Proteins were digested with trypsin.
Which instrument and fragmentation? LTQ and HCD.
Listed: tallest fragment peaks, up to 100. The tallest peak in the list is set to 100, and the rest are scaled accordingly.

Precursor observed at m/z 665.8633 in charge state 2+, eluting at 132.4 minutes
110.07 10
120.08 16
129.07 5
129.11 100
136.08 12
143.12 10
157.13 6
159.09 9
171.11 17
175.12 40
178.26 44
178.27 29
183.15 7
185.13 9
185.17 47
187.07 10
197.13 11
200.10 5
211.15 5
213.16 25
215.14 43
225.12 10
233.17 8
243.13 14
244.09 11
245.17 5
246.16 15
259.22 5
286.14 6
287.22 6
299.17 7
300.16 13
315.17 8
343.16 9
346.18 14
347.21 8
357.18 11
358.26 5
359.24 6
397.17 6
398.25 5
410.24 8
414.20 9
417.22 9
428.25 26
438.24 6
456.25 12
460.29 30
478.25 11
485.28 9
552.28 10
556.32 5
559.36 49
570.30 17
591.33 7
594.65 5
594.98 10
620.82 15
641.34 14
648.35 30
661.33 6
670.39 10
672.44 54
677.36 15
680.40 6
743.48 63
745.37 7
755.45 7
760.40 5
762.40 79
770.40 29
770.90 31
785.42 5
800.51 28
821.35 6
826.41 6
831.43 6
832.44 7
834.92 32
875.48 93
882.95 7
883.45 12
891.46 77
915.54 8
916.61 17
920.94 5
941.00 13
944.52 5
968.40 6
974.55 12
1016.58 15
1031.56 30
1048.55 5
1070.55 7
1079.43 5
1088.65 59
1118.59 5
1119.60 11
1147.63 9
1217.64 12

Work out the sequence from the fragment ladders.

The precursor sits at m/z 665.8633 with charge 2+, so the neutral mass is 1329.712 Da.

y series | from C-terminus | start H2O + H+ (19.018):
y1 175.12: +156.10 = R
y2 246.16: +71.04 = A
y3 347.21: +101.05 = T
y4 478.25: +131.04 = M
y5 591.33: +113.08 = L/I
y6 648.35: +57.02 = G
y7 762.40: +114.05 = N
y8 875.48: +113.08 = L/I
y9 974.55: +99.07 = V
y ion 1217.64: +243.09 = possibly D + Q, or E + N, or G + W
Last y -> MH+ (whole peptide): 113.08 = L/I

b series (read from the N-terminus; start 1.007, a proton):
b2 171.11: +170.10 = possibly A + V, or G + L/I
b3 300.16: +129.05 = E
b4 357.18: +57.02 = G
b5 456.25: +99.07 = V

Across the two ladders, b 171.11 to the complement of y 1217.64: 57.02 = G

Peptide match LGEGVINGLMTAR; calc. mass 1329.707 Da. These steps cannot tell L from I.

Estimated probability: 99%
Assignments:
143.12 → a2+
171.11 → b2+
175.12 → y1+
244.09 → internal GEG
246.16 → y2+
286.14 → internal EGV
300.16 → b3+
343.16 → internal GEGV
346.18 → internal LMT
347.21 → y3+
357.18 → b4+
417.22 → internal LMTA
428.25 → a5+
456.25 → b5+
478.25 → y4+
591.33 → y5+
648.35 → y6+
745.37 → y7-NH3+
762.40 → y7+
875.48 → y8+
974.55 → y9+
1217.64 → y12+